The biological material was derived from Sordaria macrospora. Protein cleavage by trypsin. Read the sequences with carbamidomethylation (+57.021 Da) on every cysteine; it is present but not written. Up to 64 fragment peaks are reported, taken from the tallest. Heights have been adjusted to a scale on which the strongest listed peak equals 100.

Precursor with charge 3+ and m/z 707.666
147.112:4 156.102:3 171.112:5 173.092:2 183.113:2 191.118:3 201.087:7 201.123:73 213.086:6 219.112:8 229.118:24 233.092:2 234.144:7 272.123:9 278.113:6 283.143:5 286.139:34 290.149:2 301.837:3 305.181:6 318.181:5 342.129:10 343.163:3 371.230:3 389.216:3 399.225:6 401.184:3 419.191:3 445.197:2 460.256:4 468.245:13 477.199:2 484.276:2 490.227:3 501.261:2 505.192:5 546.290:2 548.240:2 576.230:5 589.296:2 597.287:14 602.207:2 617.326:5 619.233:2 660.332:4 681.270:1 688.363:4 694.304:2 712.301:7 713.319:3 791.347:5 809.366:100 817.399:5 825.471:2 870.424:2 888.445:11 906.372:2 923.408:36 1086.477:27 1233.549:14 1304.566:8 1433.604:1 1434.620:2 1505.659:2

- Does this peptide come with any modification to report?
  Negative.

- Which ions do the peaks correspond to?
  147.112 y1 +K, 234.144 y2 +S, 305.181 y3 +A, 468.245 y4 +Y, 597.287 y5 +E, 712.301 y6 +D, 809.366 y7 +P, 923.408 y8 +N, 1086.477 y9 +Y, 1233.549 y10 +F, 1304.566 y11 +A, 1433.604 y12 +E, 229.118 b2 +DI, 286.139 b3 +G, 399.225 b4 +L, 546.290 b5 +F, 617.326 b6 +A, 688.363 b7 +A, 817.399 b8 +E, 888.445 b9 +A, 694.304 y6-18, 791.347 y7-18, 906.372 y8-17, 870.424 b9-18, 201.123 a2, 371.230 a4, 171.112 int(IG), 173.092 int(AE-28), 191.118 int(FA-28), 201.087 int(AE), 213.086 int(PD), 219.112 int(FA), 272.123 int(AAE), 278.113 int(YN), 290.149 int(FAA), 318.181 int(GLF), 342.129 int(PDE), 343.163 int(AAEA), 389.216 int(GLFA), 419.191 int(FAAE), 505.192 int(PDEY), 576.230 int(PDEYA)

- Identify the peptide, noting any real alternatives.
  {"DIGLFAAEAFYNPDEYASK": "high"}

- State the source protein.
  NmrA-like domain-containing protein (SMACR_05656, A0A8S8ZG92), residues 203 to 221.

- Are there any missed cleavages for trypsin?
  Missed sites: 0.